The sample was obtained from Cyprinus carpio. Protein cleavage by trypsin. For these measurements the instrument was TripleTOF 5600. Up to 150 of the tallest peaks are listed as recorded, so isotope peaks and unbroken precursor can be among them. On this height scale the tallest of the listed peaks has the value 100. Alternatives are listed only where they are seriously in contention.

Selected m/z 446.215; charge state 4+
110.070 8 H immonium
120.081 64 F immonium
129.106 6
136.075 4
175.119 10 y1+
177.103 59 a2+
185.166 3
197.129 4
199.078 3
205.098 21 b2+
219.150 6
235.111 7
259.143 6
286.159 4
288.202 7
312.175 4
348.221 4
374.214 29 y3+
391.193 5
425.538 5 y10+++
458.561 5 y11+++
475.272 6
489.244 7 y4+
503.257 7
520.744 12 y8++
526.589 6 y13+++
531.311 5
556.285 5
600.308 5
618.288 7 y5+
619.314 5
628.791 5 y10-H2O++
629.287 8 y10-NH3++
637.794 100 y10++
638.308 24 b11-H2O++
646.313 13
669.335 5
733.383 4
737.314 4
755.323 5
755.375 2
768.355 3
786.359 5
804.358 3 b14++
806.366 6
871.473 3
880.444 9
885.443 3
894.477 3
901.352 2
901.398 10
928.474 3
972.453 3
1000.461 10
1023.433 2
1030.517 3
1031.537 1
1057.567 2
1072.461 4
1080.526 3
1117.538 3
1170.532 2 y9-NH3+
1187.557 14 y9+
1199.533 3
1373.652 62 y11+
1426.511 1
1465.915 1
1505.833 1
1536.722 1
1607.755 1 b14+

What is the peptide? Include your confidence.
GFGFVSFERHEDAQR - 0.99

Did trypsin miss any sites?
After R9; 1 in total.

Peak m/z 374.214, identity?
The signal at m/z 374.214 is annotated y3+: the last 3 residues (AQR), charge 1+.

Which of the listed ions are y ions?
y1, y3, y4, y5, y8, y9, y10, y11 and y13.